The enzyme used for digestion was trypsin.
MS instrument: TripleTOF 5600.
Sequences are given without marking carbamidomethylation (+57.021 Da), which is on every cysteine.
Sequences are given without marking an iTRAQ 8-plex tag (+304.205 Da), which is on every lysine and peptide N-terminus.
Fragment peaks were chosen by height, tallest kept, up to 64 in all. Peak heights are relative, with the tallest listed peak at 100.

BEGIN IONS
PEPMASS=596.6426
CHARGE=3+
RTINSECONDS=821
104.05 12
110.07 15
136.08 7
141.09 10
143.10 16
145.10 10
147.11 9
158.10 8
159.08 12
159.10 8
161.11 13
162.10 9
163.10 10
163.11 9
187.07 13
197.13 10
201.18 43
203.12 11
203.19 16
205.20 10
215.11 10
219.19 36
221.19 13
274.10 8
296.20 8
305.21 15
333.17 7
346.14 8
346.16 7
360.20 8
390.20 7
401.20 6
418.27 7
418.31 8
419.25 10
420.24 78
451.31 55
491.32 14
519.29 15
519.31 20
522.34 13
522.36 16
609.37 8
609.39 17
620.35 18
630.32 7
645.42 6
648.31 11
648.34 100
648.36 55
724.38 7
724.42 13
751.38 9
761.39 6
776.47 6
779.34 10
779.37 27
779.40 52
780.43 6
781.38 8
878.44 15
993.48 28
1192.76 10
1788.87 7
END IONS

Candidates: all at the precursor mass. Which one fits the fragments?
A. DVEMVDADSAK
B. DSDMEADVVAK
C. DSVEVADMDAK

A

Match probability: 99%
Ion assignments: 451.31 [y1]; 522.36 [y2]; 609.39 [y3]; 724.42 [y4]; 420.24 [b1]; 519.31 [b2]; 648.36 [b3]; 779.40 [b4]; 993.48 [b6]; 296.20 [y3-18^2]; 761.39 [b4-18]; 491.32 [a2]; 620.35 [a3]; 346.14 [MVD internal]; 104.05 [imm. M]